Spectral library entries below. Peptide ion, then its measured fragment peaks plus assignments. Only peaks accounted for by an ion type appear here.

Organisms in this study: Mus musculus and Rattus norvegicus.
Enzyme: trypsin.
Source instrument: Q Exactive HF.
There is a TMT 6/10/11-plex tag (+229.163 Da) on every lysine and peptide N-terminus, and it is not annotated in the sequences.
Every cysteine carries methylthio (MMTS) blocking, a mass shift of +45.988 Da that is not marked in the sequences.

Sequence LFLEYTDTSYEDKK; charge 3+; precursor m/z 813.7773
120.0802	16	imm. F
136.0750	18	imm. Y
230.1687	100	intact tag
243.1325	6	internal LE
265.1165	2	internal YT
315.2570	18	a1
343.2520	27	b1
367.2679	23	y2²⁺
376.2729	16	y1
490.3202	15	b2
575.4072	6	a3
603.4037	9	b3
664.8723	12	y7²⁺
665.3744	13	y7²⁺ M+1
732.4457	9	b4
733.5330	2	y2
772.9075	5	y9²⁺
808.1074	6	parent-NH3³⁺
854.4434	5	y10²⁺
918.9609	2	y11²⁺
975.5040	6	y12²⁺
1049.0383	8	y13²⁺
1111.5836	9	b7
1706.7911	6	b12
Reliability: firm